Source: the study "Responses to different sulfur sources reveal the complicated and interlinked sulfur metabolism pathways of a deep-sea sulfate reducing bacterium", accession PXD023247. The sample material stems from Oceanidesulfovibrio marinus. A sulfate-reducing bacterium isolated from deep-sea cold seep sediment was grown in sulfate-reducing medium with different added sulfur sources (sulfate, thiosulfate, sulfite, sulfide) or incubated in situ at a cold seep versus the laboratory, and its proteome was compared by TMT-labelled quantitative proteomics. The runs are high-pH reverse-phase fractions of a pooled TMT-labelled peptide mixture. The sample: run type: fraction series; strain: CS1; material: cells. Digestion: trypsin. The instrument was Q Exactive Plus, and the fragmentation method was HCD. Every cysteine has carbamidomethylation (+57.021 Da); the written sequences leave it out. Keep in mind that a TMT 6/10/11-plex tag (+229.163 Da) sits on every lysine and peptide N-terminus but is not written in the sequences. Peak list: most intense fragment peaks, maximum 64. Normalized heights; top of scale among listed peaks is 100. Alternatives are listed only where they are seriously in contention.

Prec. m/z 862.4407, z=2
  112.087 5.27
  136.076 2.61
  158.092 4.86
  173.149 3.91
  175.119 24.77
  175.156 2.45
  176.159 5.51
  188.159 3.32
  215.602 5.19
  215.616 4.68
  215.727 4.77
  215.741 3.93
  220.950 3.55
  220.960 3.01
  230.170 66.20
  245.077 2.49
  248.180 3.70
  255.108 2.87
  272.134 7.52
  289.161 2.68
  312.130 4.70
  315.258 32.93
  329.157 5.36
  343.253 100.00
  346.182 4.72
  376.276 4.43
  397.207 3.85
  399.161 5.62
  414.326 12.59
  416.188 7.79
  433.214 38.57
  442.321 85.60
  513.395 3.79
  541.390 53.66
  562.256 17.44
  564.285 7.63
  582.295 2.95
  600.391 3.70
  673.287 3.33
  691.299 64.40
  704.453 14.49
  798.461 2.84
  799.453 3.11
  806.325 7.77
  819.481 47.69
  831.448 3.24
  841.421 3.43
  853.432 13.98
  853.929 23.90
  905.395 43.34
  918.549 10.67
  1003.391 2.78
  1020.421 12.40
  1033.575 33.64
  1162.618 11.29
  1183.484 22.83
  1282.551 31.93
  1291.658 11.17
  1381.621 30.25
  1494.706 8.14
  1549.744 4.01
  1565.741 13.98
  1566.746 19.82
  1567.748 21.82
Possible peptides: {"LVVYDVDEESGNR": "high"}
Modifications: only the fixed ones | Elemental formula: C71[13C]4H119N18[15N]O27 | Monoisotopic mass: 1722.8627 Da | Mass error: +2.4 ppm | Explained intensity: 85% | Species: Oceanidesulfovibrio marinus | Neutral mass: 1722.867 Da
Fragment ions: R-NH3 immonium 112.09; Y immonium 136.08; y1-NH3 158.09; y1 175.12; tag ion 230.17; int(DE) 245.08; y2-NH3 272.13; y2 289.16; a1 315.26; y3-NH3 329.16; b1 343.25; y3 346.18; a2 414.33; y4-NH3 416.19; y4 433.21; b2 442.32; a3 513.40; b3 541.39; y5 562.26; y6-H2O 673.29; y6 691.30; b4 704.45; y7 806.33; b5 819.48; p-H2O^2 853.43; p-NH3^2 853.93; y8 905.40; b6 918.55; y9-NH3 1003.39; y9 1020.42; b7 1033.58; b8 1162.62; y10 1183.48; y11 1282.55; b9 1291.66; y12 1381.62; b12 1549.74